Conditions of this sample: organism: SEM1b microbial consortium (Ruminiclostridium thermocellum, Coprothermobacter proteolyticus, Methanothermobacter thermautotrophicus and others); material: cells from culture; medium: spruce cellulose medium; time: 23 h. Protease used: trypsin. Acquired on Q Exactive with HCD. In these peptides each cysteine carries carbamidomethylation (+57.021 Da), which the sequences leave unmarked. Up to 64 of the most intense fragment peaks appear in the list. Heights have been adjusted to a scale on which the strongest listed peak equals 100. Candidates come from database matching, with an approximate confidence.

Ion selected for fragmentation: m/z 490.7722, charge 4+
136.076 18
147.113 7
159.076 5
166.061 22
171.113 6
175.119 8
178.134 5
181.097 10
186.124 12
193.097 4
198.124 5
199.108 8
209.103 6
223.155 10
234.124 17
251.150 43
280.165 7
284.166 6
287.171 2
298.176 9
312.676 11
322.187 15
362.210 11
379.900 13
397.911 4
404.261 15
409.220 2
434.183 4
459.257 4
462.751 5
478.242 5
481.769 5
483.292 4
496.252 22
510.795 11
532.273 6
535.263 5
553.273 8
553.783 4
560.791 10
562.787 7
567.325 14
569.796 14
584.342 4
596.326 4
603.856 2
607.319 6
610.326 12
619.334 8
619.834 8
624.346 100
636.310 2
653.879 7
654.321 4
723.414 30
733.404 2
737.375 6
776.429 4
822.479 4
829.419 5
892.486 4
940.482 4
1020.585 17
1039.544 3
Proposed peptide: IHASSGTTGKPTVVGYTRK, high, 99%
PTMs: none
Formula: C85H142N26O27
Mass error: +3.0 ppm
Backbone bonds with an ion: 13 of 18
Protein match: Phenylacetate-coenzyme A ligase (Cthe_0615, A3DD21)
Residues: 88-106
Organism: Acetivibrio thermocellus
Residues the ladder does not order: I1-H2, T8-K10, P11-T12, T17-R18
Labelled peaks:
136.076 18 Imm-Y
147.113 7 y1
159.076 5 internal AS
166.061 22 none
171.113 6 internal PT-CO
175.119 8 none
178.134 5 none
181.097 10 internal PT-H2O
186.124 12 internal GK
193.097 4 none
198.124 5 none
199.108 8 internal PT
209.103 6 internal HA
223.155 10 a2
234.124 17 none
251.150 43 b2
280.165 7 internal PTV-H2O
284.166 6 y4++
287.171 2 internal TGK
298.176 9 internal PTV
312.676 11 y5++
322.187 15 b3
362.210 11 y6++
379.900 13 none
397.911 4 none
404.261 15 y3
409.220 2 b4
434.183 4 none
459.257 4 none
462.751 5 none
478.242 5 b5-H2O
481.769 5 none
483.292 4 none
496.252 22 b5
510.795 11 y9++
532.273 6 none
535.263 5 b6-H2O
553.273 8 b6
553.783 4 none
560.791 10 b12-H2O++
562.787 7 none
567.325 14 y4
569.796 14 b12++
584.342 4 none
596.326 4 none
603.856 2 none
607.319 6 y5-NH3
610.326 12 b13-H2O++
619.334 8 b13++
619.834 8 b13++ 13C
624.346 100 y5
636.310 2 b7-H2O
653.879 7 y12++
654.321 4 b7
723.414 30 y6
733.404 2 none
737.375 6 none
776.429 4 y15++
822.479 4 y7
829.419 5 none
892.486 4 none
940.482 4 b10
1020.585 17 y9
1039.544 3 none